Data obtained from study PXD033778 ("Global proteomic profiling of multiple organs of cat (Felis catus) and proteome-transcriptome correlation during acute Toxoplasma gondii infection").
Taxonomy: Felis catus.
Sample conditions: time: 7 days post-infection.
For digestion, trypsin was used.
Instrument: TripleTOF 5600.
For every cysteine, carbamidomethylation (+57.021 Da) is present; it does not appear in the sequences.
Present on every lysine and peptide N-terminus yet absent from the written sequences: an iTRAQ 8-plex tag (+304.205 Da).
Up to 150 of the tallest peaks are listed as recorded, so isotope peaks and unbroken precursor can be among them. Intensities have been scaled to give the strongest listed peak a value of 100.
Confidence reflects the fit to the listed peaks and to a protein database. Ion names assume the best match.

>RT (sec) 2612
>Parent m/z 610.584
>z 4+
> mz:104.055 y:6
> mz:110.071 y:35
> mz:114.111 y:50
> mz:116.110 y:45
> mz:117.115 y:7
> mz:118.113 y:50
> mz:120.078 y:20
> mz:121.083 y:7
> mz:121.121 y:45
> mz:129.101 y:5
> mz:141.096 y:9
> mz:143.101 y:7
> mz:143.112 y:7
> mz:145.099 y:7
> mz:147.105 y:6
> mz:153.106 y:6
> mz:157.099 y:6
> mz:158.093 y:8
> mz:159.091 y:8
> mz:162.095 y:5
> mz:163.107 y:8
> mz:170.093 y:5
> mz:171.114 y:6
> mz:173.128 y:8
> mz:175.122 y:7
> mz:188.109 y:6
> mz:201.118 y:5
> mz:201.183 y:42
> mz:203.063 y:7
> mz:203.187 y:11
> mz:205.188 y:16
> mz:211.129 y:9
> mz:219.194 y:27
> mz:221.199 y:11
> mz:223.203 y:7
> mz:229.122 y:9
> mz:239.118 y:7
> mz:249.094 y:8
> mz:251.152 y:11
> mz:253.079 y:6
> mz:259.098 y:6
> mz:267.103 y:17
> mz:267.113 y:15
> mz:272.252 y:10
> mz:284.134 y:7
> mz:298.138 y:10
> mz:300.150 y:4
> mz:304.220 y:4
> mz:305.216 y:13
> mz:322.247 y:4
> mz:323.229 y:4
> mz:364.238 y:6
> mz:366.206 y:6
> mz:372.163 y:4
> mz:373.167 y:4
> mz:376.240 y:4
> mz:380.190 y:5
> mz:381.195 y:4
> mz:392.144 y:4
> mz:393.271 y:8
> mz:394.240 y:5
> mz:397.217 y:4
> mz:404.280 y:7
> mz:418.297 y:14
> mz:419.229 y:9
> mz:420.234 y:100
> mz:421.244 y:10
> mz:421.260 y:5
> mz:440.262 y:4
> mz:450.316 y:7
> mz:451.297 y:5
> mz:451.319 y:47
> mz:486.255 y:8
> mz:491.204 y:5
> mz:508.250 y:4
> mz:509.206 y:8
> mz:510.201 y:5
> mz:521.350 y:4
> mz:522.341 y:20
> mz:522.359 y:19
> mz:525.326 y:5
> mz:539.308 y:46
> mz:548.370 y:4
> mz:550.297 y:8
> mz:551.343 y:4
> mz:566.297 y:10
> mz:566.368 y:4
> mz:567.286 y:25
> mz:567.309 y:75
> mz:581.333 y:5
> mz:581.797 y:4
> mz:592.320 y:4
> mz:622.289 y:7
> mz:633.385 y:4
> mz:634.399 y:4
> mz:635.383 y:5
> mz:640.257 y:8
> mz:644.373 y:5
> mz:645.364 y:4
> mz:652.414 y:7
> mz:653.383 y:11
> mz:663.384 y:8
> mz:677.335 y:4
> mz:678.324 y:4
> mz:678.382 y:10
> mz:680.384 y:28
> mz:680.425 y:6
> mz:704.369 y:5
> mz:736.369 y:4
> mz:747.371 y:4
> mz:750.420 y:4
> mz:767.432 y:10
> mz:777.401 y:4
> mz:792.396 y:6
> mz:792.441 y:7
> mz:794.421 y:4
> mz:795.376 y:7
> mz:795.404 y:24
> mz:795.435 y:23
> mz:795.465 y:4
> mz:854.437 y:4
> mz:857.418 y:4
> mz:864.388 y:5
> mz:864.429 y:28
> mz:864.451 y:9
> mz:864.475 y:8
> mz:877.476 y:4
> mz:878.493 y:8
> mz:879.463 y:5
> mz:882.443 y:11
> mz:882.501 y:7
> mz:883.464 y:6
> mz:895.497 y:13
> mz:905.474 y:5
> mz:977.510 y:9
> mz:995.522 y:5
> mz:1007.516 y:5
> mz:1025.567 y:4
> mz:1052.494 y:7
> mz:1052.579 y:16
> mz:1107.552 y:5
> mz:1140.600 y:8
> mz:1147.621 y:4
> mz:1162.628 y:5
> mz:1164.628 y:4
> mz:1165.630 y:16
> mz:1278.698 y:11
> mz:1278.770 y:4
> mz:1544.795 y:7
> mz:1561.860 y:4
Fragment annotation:
m/z 451.32: y1 +K
m/z 522.36: y2 +A
m/z 653.38: y3 +M
m/z 767.43: y4 +N
m/z 895.50: y5 +Q
m/z 420.23: b1 +D
m/z 567.31: b2 +F
m/z 680.38: b3 +I
m/z 795.40: b4 +D
m/z 882.44: b5 +S
m/z 995.52: b6 +L
m/z 1165.63: b8 +GL
m/z 1278.70: b9 +L
m/z 1544.80: b11 +HE
m/z 635.38: y3-H2O
m/z 750.42: y4-NH3
m/z 1007.52: y6-NH3
m/z 777.40: b4-H2O
m/z 864.45: b5-H2O
m/z 977.51: b6-H2O
m/z 1147.62: b8-H2O
m/z 539.31: a2
m/z 373.17: internal DSLG
m/z 380.19: internal LHE
m/z 508.25: internal LHEQ
m/z 509.21: internal HEQN
m/z 104.06: imm M
m/z 110.07: imm H
m/z 114.11: reporter
m/z 116.11: reporter
m/z 117.12: reporter
m/z 118.11: reporter
m/z 121.12: reporter
Interpretation: DFIDSLGLLHEQNMAK
Probability: 99%
Modifications: only the fixed ones | Explained intensity: 44% | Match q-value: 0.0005 | Taxon: Felis catus | Observed mass: 2438.307 Da | Residues whose order the peaks leave open: G7-L8, H10-E11